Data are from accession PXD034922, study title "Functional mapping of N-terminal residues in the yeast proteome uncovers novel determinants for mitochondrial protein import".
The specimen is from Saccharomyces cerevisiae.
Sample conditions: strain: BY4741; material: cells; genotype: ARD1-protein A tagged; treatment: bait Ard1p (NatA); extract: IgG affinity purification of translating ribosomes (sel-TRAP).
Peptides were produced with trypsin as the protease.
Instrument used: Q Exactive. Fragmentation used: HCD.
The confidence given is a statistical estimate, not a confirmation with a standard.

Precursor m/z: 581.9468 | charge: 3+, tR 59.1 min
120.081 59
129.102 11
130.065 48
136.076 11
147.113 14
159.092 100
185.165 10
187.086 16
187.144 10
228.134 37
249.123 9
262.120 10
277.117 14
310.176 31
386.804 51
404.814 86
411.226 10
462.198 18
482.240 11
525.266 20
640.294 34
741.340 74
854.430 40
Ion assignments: Imm-W at 159.092 | y6 at 741.340 | Imm-F at 120.081 | y7 at 854.430 | b2 at 228.134 | y5 at 640.294 | y2 at 310.176 | y4 at 525.266 | int(NFEA) at 462.198 | y1 at 147.113 | int(FE) at 277.117 | y1-H2O at 129.102 | Imm-Y at 136.076 | y3 at 411.226 | int(NF) at 262.120 | int(FE-CO) at 249.123
Hits:
- INFEAWELTDNTYK (prob. 0.99)
Mods: none
Molecular formula: C80H114N18O26
Theoretical neutral mass: 1742.8152 Da
Error: +2.0 ppm
Share of listed intensity explained: 68%
Cleavages seen: 8 of 13
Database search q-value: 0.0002
Precursor neutral mass: 1742.819 Da
Residues the ladder does not order: I1-N2, F3-E7